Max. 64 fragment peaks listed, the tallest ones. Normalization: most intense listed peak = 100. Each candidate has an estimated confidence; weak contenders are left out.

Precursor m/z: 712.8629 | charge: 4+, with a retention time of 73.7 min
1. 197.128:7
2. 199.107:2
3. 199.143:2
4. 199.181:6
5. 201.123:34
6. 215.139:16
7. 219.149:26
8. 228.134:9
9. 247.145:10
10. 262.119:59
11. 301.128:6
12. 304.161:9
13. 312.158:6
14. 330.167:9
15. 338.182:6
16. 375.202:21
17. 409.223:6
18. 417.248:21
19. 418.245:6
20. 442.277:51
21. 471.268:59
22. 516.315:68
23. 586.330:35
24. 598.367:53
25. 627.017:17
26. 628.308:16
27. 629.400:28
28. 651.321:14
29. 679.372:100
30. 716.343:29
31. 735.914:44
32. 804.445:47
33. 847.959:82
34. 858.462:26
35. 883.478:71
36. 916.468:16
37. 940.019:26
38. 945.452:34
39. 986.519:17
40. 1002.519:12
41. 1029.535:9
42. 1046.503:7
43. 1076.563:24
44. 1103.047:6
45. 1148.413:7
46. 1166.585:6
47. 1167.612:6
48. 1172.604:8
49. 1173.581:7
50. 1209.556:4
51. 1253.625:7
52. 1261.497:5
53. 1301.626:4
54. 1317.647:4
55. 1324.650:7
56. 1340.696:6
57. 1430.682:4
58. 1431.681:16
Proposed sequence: TVTFKDVAVDLTQEEWQQMKPAQR 0.90
Modifications: none; Molecular formula: C125H198N34O40S; Calculated monoisotopic mass: 2847.4225 Da; Intensity explained: 18%; Bonds covered: 9 of 23; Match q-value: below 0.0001; Precursor neutral mass: 2847.422 Da
Peaks accounted for: 471.268 = y4 | 201.123 = b2 | 858.462 = y7 | 1076.563 = b10 | 986.519 = y8 | 916.468 = y23 3+ | 651.321 = y10 2+ | 330.167 = internal DLT | 1172.604 = y9 | 1324.650 = y22 2+ | 312.158 = internal DLT-H2O | 1430.682 = y11

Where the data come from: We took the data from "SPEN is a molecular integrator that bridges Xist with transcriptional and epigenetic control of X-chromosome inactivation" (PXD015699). Sample origin: Mus musculus. Recorded for this sample: material: nuclear extract; extract: GFP-trap immunoprecipitate. Enzymatic digestion was performed using trypsin. Measured on Q Exactive HF-X (HCD).